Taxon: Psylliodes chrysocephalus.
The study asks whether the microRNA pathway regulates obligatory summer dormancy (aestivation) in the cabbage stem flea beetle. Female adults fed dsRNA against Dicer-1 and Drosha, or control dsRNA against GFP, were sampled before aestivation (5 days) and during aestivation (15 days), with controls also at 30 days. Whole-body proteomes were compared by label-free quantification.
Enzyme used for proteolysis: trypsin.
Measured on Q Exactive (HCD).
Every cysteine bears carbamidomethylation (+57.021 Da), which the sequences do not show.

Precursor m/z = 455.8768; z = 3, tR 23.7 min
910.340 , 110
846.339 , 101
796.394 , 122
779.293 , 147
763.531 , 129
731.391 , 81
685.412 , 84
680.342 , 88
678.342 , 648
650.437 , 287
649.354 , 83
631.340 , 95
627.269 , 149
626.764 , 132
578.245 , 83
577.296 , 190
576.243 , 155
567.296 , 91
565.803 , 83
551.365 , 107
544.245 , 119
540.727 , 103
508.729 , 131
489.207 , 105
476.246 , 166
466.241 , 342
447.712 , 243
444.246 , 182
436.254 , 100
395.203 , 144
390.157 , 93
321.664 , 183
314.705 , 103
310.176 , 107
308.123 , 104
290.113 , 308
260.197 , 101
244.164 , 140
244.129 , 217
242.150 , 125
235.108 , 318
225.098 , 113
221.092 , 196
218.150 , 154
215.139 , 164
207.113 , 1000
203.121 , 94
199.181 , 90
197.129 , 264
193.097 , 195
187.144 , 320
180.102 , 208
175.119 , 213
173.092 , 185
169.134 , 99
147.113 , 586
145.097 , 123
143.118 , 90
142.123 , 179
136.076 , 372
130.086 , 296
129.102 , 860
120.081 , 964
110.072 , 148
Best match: ITAAVMHM[+15.9949]GCMK (70%); ITAAVMHMGCM[+15.9949]K (25%)
Taxon: Psylliodes chrysocephalus
Fragment annotation for the first candidate: 110.072 (immonium H) | 129.102 (y(1)-H2O) | 130.086 (y(1)-NH3) | 147.113 (y(1)) | 187.144 (a(2)) | 197.129 (b(2)-H2O) | 215.139 (b(2)) | 390.157 (y(6)(2+)) | 508.729 (y(9)-CH4SO(2+)) | 540.727 (y(9)(2+)) | 544.245 (y(10)-CH4SO(2+)) | 576.243 (y(10)(2+)) | 578.245 (y(5)-CH4SO) | 626.764 (y(11)(2+)) | 627.269 (y(11)(2+) isotope) | 779.293 (y(6)) | 846.339 (y(7)-CH4SO) | 910.340 (y(7))